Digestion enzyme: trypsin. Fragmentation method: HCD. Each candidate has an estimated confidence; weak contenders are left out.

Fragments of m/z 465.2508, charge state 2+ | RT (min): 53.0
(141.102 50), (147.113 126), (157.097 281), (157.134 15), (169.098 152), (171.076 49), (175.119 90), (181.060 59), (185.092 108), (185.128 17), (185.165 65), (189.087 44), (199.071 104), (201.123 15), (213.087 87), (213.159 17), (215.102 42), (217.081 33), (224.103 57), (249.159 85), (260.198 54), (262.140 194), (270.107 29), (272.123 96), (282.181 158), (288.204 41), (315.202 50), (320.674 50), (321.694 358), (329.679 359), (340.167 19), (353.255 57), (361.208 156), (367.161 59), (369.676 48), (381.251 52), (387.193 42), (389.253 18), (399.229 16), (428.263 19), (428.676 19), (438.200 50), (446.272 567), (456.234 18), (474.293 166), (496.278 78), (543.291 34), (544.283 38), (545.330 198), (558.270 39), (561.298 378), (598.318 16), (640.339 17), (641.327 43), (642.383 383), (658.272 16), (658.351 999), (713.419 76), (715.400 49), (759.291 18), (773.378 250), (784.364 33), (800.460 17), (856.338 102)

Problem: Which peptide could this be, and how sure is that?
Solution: {"ESAPALVDK": "almost certain"}

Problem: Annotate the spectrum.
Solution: 147.113 [y1]; 189.087 [a2]; 199.071 [b2-H2O]; 217.081 [b2]; 262.140 [y2]; 270.107 [b3-H2O]; 282.181 [internal-PAL]; 321.694 [y6(2+)]; 361.208 [y3]; 367.161 [b4-H2O]; 381.251 [internal-PALV]; 438.200 [b5-H2O]; 474.293 [y4]; 496.278 [internal-PALVD]; 545.330 [y5]; 642.383 [y6]; 713.419 [y7]
Probably co-isolated: GVDPDGTLR [z=2] - 157.097 [b2]; 175.119 [y1]; 272.123 [b3]; 288.204 [y2]; 389.253 [y3]; 446.272 [y4]; 561.298 [y5]; 658.351 [y6]; 773.378 [y7]